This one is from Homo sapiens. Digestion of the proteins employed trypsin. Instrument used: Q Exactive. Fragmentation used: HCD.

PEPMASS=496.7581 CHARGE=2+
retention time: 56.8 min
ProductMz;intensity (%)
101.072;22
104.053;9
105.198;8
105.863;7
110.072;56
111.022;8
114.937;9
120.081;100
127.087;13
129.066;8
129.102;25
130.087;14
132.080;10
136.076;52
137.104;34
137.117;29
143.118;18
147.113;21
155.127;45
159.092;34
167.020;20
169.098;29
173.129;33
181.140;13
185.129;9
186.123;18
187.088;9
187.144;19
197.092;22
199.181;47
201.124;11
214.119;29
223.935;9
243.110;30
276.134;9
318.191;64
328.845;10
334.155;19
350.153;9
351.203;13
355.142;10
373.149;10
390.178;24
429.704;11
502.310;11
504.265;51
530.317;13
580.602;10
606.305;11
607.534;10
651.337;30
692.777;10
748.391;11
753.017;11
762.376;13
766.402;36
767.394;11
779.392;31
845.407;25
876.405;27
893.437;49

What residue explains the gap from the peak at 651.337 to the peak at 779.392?
Gap of 128.055 observed, consistent with residue mass 128.059 for glutamine (Q).

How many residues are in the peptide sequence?
The peptide has 7 residues.

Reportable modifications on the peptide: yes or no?
Yes, specifically a heavy SILAC label on K7.

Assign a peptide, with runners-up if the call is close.
VNQFWYK(+8.01)
Confidence in the match: 0.99
Also possible: none in contention

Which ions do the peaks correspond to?
imm. Q 101.072 | imm. F 120.081 | imm. Y 136.076 | y1-H2O 137.117 | y1 155.127 | imm. W 159.092 | a2 186.123 | b2-NH3 197.092 | b2 214.119 | internal-NQ 243.110 | internal-QF 276.134 | y2 318.191 | internal-FW 334.155 | internal-NQF 390.178 | y3 504.265 | y4 651.337 | y5-NH3 762.376 | y5 779.392 | y6-NH3 876.405 | y6 893.437

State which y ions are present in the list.
y1, y2, y3, y4, y5 and y6.

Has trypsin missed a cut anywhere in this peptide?
There are none.

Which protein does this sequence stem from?
Crooked neck-like protein 1 (CRNKL1, Q9BZJ0), residues 309 to 315.

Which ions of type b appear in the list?
b2.